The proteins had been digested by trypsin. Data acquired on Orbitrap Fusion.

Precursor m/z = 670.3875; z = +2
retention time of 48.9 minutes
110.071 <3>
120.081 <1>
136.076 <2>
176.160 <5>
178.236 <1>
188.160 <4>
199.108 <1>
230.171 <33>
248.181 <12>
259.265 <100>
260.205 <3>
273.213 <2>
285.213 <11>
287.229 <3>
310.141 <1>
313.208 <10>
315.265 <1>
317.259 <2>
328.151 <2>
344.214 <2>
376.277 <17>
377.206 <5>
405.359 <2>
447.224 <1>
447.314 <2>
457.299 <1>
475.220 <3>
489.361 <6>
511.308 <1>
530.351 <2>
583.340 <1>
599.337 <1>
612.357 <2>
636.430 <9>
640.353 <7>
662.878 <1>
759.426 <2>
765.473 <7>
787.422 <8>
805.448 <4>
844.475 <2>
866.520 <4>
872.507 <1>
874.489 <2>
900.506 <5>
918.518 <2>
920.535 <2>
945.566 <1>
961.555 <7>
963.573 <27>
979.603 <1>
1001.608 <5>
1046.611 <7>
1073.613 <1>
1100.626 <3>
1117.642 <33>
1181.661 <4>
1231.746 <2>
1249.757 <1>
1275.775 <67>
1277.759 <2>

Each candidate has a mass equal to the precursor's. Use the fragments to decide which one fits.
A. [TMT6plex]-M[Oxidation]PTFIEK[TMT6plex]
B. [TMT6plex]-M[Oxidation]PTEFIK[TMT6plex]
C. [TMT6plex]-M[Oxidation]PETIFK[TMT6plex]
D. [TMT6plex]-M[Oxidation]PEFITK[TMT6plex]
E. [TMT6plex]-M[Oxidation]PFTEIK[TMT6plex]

B, i.e. [TMT6plex]-M[Oxidation]PTEFIK[TMT6plex].

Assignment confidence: high, 99%
What each peak is:
230.171 cleaved tag
963.573 y6
376.277 y1
636.430 y3
787.422 b5-CH4SO
765.473 y4
640.353 b4-CH4SO
489.361 y2
377.206 b1
900.506 b6-CH4SO
866.520 y5
511.308 b3-CH4SO
120.081 imm F
945.566 y6-H2O